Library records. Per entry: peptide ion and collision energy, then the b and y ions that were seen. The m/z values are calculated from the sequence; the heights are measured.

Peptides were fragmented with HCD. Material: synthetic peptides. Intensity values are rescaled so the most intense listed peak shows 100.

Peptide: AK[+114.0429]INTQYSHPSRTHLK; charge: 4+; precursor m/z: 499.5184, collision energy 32
147.113 23.0 y_1
260.197 8.0 y_2
314.182 20.0 b_2
321.682 13.0 b_5++
409.219 5.0 y_10+++
419.748 29.0 y_7++
427.266 12.0 b_3
488.278 25.0 y_8++
531.794 32.0 y_9++
541.309 17.0 b_4
579.289 6.0 b_9++
613.325 100.0 y_10++
642.357 10.0 b_5
677.355 18.0 y_11++
727.879 37.0 y_12++
770.416 5.0 b_6
784.900 26.0 y_13++
838.489 64.0 y_7
841.442 7.0 y_14++
1062.580 6.0 y_9

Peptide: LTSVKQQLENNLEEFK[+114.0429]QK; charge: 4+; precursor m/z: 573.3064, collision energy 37
147.113 27.0 y_1
215.139 56.0 b_2
275.171 30.0 y_2
517.309 64.0 y_3
518.277 15.0 y_7++
571.314 21.0 b_10++
628.336 11.0 b_11++
664.378 60.0 y_4
785.452 25.0 b_7
793.420 100.0 y_5
898.536 12.0 b_8
922.463 96.0 y_6
1027.578 9.0 b_9
1035.547 17.0 y_7

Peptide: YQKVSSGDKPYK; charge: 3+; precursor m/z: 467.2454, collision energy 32
147.113 34.4 y_1
268.166 6.2 y_4++
292.129 53.1 b_2
310.176 18.8 y_2
354.190 6.2 y_6++
397.706 15.6 y_7++
407.229 100.0 y_3
420.224 6.2 b_3
441.222 25.0 y_8++
490.756 25.0 y_9++
519.293 15.6 b_4
535.324 34.4 y_4
554.803 87.5 y_10++
606.325 3.1 b_5
618.833 12.5 y_11++
650.351 6.2 y_5
707.372 28.1 y_6
794.404 28.1 y_7
865.405 6.2 b_8
881.436 71.9 y_8
980.505 34.4 y_9

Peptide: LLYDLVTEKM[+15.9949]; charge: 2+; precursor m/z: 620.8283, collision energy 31
166.053 19.0 y_1
227.175 97.0 b_2
294.148 67.0 y_2
423.191 21.0 y_3
505.266 33.0 b_4
524.238 94.0 y_4
623.307 51.0 y_5
736.391 37.0 y_6
851.418 62.0 y_7
1014.481 100.0 y_8
1127.565 18.0 y_9

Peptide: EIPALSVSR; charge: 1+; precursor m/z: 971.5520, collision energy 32
175.119 64.0 y_1
243.134 17.0 b_2
262.151 19.0 y_2
340.187 7.0 b_3
361.219 8.0 y_3
411.224 39.0 b_4
448.251 19.0 y_4
524.308 20.0 b_5
561.336 9.0 y_5
611.340 11.0 b_6
729.425 47.0 y_7
842.509 100.0 y_8

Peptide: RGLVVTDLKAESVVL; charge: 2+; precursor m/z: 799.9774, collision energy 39
132.102 2.0 y_1
231.170 4.0 y_2
327.214 2.0 b_3
426.282 7.0 b_4
487.282 1.0 y_9++
525.351 10.0 b_5
527.324 12.0 b_10++
591.846 5.0 b_11++
626.398 5.0 b_6
635.362 2.0 b_12++
741.425 100.0 b_7
854.509 38.0 b_8
982.604 10.0 b_9
1182.684 3.0 b_11

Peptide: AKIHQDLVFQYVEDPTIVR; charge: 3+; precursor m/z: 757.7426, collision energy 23
175.119 5.3 y_1
453.264 10.5 b_8++
526.798 15.8 b_9++
546.290 5.3 y_9++
585.372 47.4 y_5
590.827 57.9 b_10++
610.320 10.5 y_10++
672.359 100.0 b_11++
683.854 10.5 y_11++
700.399 31.6 y_6
721.893 68.4 b_12++
786.414 26.3 b_13++
829.441 89.5 y_7
843.928 21.1 b_14++
905.520 21.1 b_8
928.510 47.4 y_8
999.520 5.3 b_17++
1052.589 15.8 b_9
1091.573 47.4 y_9
1180.647 10.5 b_10
1219.632 5.3 y_10
1343.711 5.3 b_11

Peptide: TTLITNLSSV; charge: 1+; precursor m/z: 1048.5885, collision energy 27
203.103 2.0 b_2
205.118 2.0 y_2
292.150 6.0 y_3
316.187 27.0 b_3
405.234 5.0 y_4
429.271 27.0 b_4
519.277 11.0 y_5
530.318 20.0 b_5
620.325 30.0 y_6
644.361 41.0 b_6
733.409 10.0 y_7
757.445 100.0 b_7
844.477 24.0 b_8
846.493 6.0 y_8
931.509 7.0 b_9

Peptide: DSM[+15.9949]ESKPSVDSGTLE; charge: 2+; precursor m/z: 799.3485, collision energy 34
148.060 44.0 y_1
203.066 13.0 b_2
261.145 100.0 y_2
350.102 33.0 b_3
362.192 3.0 y_3
419.214 2.0 y_4
479.144 27.0 b_4
489.216 8.0 b_9++
546.729 9.0 b_10++
566.176 28.0 b_5
590.245 7.0 b_11++
618.756 3.0 b_12++
669.280 6.0 b_13++
694.271 9.0 b_6
878.356 4.0 b_8
904.426 9.0 y_9
977.424 14.0 b_9
1032.521 5.0 y_10
1092.451 15.0 b_10
1119.553 4.0 y_11
1179.483 3.0 b_11
1236.505 6.0 b_12
1337.553 7.0 b_13

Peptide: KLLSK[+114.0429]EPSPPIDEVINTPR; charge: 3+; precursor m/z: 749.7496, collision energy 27
242.186 1.0 b_2
272.172 2.0 y_2
355.270 4.0 b_3
373.219 1.0 y_3
455.771 3.0 b_7++
487.262 7.0 y_4
499.287 4.0 b_8++
547.814 8.0 b_9++
577.314 5.0 y_10++
596.340 5.0 b_10++
600.346 15.0 y_5
625.841 100.0 y_11++
652.882 6.0 b_11++
669.357 2.0 y_12++
684.440 3.0 b_5
699.415 9.0 y_6
710.396 2.0 b_12++
717.883 3.0 y_13++
774.917 5.0 b_13++
782.404 1.0 y_14++
813.483 9.0 b_6
824.451 5.0 b_14++
828.457 8.0 y_7
880.993 2.0 b_15++
910.536 2.0 b_7
943.484 20.0 y_8
946.989 1.0 y_16++
997.568 30.0 b_8
1003.531 3.0 y_17++
1056.568 6.0 y_9
1060.073 1.0 y_18++
1153.621 21.0 y_10
1250.674 8.0 y_11
1434.759 3.0 y_13

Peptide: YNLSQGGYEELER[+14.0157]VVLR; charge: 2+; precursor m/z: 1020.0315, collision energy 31
175.119 70.0 y_1
278.114 100.0 b_2
288.203 15.0 y_2
387.271 12.0 y_3
391.198 31.0 b_3
478.230 10.0 b_4
486.340 27.0 y_4
514.317 21.0 y_8++
656.457 43.0 y_5
717.391 35.0 y_12++
824.936 36.0 y_14++
881.478 35.0 y_15++
898.583 13.0 y_7
938.500 24.0 y_16++
1027.626 12.0 y_8
1864.944 27.0 b_16